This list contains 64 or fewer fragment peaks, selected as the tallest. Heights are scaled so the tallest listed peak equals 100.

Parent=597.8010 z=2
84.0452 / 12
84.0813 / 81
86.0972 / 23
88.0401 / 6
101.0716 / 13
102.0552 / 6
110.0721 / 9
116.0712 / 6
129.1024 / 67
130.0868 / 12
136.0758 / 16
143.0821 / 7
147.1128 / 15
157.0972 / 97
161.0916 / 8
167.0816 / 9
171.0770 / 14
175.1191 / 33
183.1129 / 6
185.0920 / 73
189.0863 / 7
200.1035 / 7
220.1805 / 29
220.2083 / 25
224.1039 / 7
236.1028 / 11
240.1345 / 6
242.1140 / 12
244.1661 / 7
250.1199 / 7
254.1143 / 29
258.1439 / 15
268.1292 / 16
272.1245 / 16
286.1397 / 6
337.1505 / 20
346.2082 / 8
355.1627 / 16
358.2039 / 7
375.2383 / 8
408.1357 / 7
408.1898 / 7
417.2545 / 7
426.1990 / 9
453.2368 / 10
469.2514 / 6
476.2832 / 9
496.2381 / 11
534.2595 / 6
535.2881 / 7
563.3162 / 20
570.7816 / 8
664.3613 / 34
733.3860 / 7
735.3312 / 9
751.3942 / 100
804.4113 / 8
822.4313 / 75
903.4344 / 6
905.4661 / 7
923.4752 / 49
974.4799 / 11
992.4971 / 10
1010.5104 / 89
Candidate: SPSTASTSTSLR (99%)
Mods: none | Chemical formula: C47H83N15O21 | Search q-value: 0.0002 | Protein: Plasmodium RESA N-terminal domain-containing protein (PF3D7_0401800, Q8I207) | Organism: Plasmodium falciparum | Measured neutral mass: 1193.587 Da | Stretches of unproven order: S1-P2, S10-L11
Fragment matches: {"86.0972": "imm(L/I)", "157.0972": "a2", "161.0916": "internal ST-CO", "167.0816": "b2-H2O", "171.0770": "internal ST-H2O", "175.1191": "y1", "185.0920": "b2", "189.0863": "internal ST", "254.1143": "b3-H2O", "268.1292": "internal PST-H2O", "272.1245": "b3", "286.1397": "internal PST", "355.1627": "b4-H2O", "375.2383": "y3", "426.1990": "b5-H2O", "453.2368": "y9-H2O^2", "476.2832": "y4", "563.3162": "y5", "664.3613": "y6", "733.3860": "y7-H2O", "751.3942": "y7", "822.4313": "y8", "905.4661": "y9-H2O", "923.4752": "y9", "992.4971": "y10-H2O", "1010.5104": "y10"}

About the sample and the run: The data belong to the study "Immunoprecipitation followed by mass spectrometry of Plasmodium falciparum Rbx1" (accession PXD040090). Organism(s): Plasmodium falciparum 3D7. Experimental condition: genotype: episomal PfRbx1-myc expression; treatment: Myc-Trap immunoprecipitation; extract: anti-Myc immunoprecipitate eluate. The digest was prepared with trypsin. Which instrument and fragmentation? Q Exactive HF and HCD.